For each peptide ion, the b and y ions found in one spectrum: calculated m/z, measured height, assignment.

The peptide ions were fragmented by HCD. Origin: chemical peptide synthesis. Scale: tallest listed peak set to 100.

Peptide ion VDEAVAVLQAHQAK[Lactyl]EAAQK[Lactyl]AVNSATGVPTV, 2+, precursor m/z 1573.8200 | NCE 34
219.134 (I=14) <y2>
316.187 (I=100) <y3>
344.145 (I=11) <b3>
415.182 (I=37) <b4>
514.251 (I=8) <b5>
585.288 (I=32) <b6>
684.356 (I=22) <b7>
1066.553 (I=17) <b19^2>
1261.654 (I=15) <b12>
1332.691 (I=10) <b13>
1532.807 (I=13) <b14>
1661.849 (I=13) <b15>
1732.886 (I=8) <b16>

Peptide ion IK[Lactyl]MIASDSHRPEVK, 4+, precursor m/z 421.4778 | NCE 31
147.113 (I=39) <y1>
157.607 (I=1) <b2^2>
210.131 (I=1) <y5^3>
223.128 (I=5) <b3^2>
236.642 (I=2) <y4^2>
246.181 (I=28) <y2>
255.817 (I=1) <y6^3>
284.828 (I=11) <y7^3>
314.207 (I=91) <b2>
323.170 (I=3) <y8^3>
352.181 (I=11) <y9^3>
352.511 (I=2) <b9^3>
375.860 (I=4) <y10^3>
383.222 (I=22) <y6^2>
404.545 (I=1) <b10^3>
426.738 (I=41) <y7^2>
445.248 (I=84) <b3>
457.235 (I=2) <y12^3>
472.277 (I=13) <y4>
479.910 (I=1) <b12^3>
484.251 (I=30) <y8^2>
512.933 (I=1) <b13^3>
523.940 (I=2) <y13^3>
527.767 (I=100) <y9^2>
528.263 (I=45) <b9^2>
558.332 (I=32) <b4>
563.286 (I=57) <y10^2>
619.828 (I=18) <y11^2>
628.378 (I=14) <y5>
629.369 (I=9) <b5>
685.348 (I=4) <y12^2>
719.361 (I=1) <b12^2>
765.437 (I=5) <y6>
852.469 (I=4) <y7>
967.496 (I=1) <y8>
1054.528 (I=1) <y9>
1055.519 (I=1) <b9>
1125.565 (I=1) <y10>

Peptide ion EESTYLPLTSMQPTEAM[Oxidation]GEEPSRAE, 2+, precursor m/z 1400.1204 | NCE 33
259.092 (I=18) <b2>
346.124 (I=15) <b3>
559.283 (I=92) <y5>
610.235 (I=31) <b5>
688.326 (I=34) <y6>
723.320 (I=20) <b6>
874.390 (I=34) <y8>
1092.463 (I=32) <y10>
1419.606 (I=100) <y13>
1765.737 (I=23) <y16>

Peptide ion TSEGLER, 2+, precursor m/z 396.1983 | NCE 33
175.119 (I=100) <y1>
189.087 (I=2) <b2>
304.162 (I=38) <y2>
417.246 (I=76) <y3>
474.267 (I=10) <y4>

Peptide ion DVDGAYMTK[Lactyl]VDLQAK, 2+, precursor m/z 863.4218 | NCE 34
147.113 (I=79) <y1>
215.103 (I=51) <b2>
218.150 (I=57) <y2>
346.208 (I=25) <y3>
387.151 (I=32) <b4>
458.188 (I=24) <b5>
459.293 (I=43) <y4>
574.320 (I=41) <y5>
673.388 (I=67) <y6>
873.504 (I=51) <y7>
974.552 (I=98) <y8>
1105.592 (I=100) <y9>
1268.656 (I=49) <y10>

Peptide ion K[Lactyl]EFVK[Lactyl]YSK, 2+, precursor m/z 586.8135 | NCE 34
147.113 (I=35) <y1>
234.145 (I=34) <y2>
330.166 (I=47) <b2>
397.208 (I=51) <y3>
477.234 (I=40) <b3>
576.303 (I=10) <b4>
597.324 (I=62) <y4>
696.393 (I=36) <y5>
776.419 (I=4) <b5>
843.461 (I=100) <y6>
972.504 (I=47) <y7>